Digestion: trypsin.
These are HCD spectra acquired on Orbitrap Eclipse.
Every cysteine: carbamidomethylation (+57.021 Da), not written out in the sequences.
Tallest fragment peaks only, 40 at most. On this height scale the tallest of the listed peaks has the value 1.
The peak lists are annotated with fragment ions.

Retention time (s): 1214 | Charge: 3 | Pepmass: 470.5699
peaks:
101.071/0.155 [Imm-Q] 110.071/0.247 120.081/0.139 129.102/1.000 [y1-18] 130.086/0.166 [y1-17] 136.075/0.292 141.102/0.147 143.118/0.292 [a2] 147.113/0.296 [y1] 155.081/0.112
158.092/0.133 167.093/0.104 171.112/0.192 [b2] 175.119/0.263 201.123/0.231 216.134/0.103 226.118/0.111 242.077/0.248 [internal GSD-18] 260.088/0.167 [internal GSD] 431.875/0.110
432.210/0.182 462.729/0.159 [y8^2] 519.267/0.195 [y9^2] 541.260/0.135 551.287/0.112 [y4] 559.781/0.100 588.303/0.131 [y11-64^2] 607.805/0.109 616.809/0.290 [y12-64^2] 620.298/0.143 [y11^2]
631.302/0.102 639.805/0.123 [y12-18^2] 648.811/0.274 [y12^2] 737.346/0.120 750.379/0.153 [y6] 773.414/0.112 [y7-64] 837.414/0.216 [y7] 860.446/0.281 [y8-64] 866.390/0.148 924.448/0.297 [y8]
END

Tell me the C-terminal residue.
It is lysine (K).

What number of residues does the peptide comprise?
The peptide is 13 residues long.

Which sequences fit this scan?
  LGSDLSSAQKEM(ox)K, firm

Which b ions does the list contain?
b2.

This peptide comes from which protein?
Golgin A3 (Golga3, E9QP99), residues 977 to 989.

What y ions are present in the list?
y1, y4, y6, y7, y8, y9, y11 and y12.

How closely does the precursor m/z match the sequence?
Compared with the calculated m/z (470.5695), the error amounts to +0.8 ppm.